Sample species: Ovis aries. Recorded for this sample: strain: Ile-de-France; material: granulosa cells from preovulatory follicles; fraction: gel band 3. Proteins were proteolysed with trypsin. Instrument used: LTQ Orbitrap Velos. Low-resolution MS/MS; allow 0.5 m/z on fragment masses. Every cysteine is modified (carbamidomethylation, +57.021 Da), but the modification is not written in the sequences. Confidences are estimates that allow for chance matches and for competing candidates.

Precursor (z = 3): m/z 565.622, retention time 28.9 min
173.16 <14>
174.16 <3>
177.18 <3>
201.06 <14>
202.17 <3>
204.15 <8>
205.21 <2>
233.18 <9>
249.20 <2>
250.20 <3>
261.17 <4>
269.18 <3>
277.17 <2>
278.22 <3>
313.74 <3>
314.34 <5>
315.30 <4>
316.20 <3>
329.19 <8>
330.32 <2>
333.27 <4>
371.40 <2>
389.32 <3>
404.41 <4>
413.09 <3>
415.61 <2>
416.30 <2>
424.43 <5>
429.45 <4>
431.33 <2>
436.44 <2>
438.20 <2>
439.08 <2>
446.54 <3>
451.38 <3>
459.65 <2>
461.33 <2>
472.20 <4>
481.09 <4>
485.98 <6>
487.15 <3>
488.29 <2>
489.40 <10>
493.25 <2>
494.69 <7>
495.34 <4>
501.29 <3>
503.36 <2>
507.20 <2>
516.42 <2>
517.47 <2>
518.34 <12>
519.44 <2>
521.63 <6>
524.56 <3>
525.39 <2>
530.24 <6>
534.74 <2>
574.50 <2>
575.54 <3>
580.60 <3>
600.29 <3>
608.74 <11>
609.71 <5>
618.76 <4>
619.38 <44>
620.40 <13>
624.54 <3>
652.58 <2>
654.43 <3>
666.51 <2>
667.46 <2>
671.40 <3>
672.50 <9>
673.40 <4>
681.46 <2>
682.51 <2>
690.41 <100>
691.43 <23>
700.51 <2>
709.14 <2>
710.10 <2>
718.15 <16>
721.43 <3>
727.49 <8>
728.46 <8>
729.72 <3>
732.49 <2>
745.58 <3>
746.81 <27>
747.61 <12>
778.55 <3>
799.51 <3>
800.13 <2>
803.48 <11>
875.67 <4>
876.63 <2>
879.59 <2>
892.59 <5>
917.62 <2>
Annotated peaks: 204.15: y2+, 333.27: y3+, 518.34: y5+, 619.38: y6+, 690.41: y7+, 803.48: y8+, 917.62: y9+, 718.15: y14++, 261.17: b2+, 389.32: b3+, 721.43: b6+, 892.59: b8+, 746.81: b14++, 233.18: a2+, 489.40: a4+, 519.44: y5+ isotope, 620.40: y6+ isotope, 691.43: y7+ isotope
Suggested sequence: PYKQGFGNIATNAEGK (almost certain)
PTMs: none
Calculated mass: 1693.8424 Da
Bond coverage: 10 of 15
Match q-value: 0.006
Peptide ends: one end was not made by the enzyme